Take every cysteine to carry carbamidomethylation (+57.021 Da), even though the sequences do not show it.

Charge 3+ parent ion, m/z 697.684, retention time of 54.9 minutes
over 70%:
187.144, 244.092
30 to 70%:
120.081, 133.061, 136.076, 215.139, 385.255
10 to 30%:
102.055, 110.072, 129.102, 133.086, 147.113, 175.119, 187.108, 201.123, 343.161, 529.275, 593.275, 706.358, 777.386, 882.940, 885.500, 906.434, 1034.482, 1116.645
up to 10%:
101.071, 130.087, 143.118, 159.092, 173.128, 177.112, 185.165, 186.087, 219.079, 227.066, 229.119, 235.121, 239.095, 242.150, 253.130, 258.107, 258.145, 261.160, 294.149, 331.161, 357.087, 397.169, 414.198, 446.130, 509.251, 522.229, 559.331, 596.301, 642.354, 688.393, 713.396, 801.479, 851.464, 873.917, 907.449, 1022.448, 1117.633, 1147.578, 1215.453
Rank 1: DQVASLSSGVIQEALANNM[+15.9949]K (prob. 99%)
Molecular formula: C86H147N25O33S | Theoretical neutral mass: 2090.0314 Da | Cleavages seen: 12 of 19 | Precursor neutral mass: 2090.030 Da | Residues whose order the peaks leave open: D1-Q2, S5-V10
Peak assignments:
b2 244.092
y5 593.275
b3 343.161
y7 777.386
y5-CH4SO 529.275
y1 147.113
y1-H2O 129.102
y6 706.358
y8 906.434
y9 1034.482
imm E 102.055
y7-CH4SO 713.396
imm Q 101.071
y4 522.229
y6-CH4SO 642.354
y1-NH3 130.087
b2-NH3 227.066
b4 414.198
VAS internal 258.145
y10 1147.578
y2 294.149
b6-H2O 596.301
SSGV internal 331.161
b4-NH3 397.169

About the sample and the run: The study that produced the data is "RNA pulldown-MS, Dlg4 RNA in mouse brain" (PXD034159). The sample derives from Mus musculus. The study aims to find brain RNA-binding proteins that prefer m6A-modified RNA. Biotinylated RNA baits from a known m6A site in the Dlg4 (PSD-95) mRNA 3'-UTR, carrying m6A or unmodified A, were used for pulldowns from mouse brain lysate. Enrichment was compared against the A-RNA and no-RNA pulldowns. Conditions of this sample: material: brain lysate; extract: RNA pulldown eluate (biotin elution). Protease: trypsin. Spectra from Q Exactive HF.